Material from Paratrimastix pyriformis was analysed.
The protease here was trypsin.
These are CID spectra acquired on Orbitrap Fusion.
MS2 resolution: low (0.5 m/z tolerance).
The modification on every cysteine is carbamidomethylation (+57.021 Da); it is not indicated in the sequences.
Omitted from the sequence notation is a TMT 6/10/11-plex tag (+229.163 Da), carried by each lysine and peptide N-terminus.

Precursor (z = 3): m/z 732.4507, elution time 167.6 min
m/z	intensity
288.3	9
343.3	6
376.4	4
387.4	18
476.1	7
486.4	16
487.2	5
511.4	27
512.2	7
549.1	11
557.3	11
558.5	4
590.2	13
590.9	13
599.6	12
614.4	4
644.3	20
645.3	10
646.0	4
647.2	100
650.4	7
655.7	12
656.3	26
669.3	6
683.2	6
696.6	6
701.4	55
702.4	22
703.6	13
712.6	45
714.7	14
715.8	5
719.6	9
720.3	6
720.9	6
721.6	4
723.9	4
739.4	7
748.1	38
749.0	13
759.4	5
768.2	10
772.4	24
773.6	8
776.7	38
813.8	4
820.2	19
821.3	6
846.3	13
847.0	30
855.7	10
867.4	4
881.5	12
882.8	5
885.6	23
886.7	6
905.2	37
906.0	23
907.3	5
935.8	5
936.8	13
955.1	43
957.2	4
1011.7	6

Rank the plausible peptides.
LPASAVLSAGTLLAGSAVVLR
Confidence in the match: 0.99

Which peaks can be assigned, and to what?
288.3 (y(2)); 387.4 (y(3)); 486.4 (y(4)); 557.3 (y(5)); 644.3 (y(6)); 701.4 (y(7)); 772.4 (y(8)); 885.6 (y(9)); 614.4 (y(13)++); 714.7 (y(15)++); 343.3 (b(1)); 511.4 (b(3)); 881.5 (b(7)); 549.1 (b(10)++); 599.6 (b(11)++); 656.3 (b(12)++); 712.6 (b(13)++); 748.1 (b(14)++); 776.7 (b(15)++); 820.2 (b(16)++); 855.7 (b(17)++); 905.2 (b(18)++); 647.2 (b(12)-H2O++); 703.6 (b(13)-H2O++); 487.2 (y(4) iso1); 512.2 (b(3) iso1); 645.3 (y(6) iso1); 702.4 (y(7) iso1); 773.6 (y(8) iso1); 886.7 (y(9) iso1)

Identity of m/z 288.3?
At m/z 288.3: y(2), corresponding to the last 2 residues (LR), charge 1+.

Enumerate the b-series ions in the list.
b1, b3, b7, b10, b11, b12, b13, b14, b15, b16, b17 and b18.